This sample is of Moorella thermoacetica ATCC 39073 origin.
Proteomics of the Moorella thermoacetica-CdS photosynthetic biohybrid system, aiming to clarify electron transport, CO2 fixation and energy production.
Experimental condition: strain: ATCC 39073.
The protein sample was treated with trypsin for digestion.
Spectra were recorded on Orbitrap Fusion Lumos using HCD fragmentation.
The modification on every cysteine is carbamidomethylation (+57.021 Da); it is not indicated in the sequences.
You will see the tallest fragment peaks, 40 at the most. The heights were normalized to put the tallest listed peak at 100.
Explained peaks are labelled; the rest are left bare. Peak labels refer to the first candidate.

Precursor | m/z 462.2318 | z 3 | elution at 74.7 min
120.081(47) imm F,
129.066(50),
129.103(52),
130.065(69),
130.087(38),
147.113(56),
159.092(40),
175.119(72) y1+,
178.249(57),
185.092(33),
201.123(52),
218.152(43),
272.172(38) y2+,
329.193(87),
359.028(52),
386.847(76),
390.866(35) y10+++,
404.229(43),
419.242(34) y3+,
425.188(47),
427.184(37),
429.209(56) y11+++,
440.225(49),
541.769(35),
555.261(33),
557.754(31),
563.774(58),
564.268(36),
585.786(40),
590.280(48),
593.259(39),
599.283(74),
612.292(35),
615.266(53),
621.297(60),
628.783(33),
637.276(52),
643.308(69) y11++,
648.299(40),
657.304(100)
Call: VDTVVTAEIFPR + a calcium ion in place of two protons (+37.947 Da) (site open)
Chance of being right: 40%
Measured neutral mass: 1383.674 Da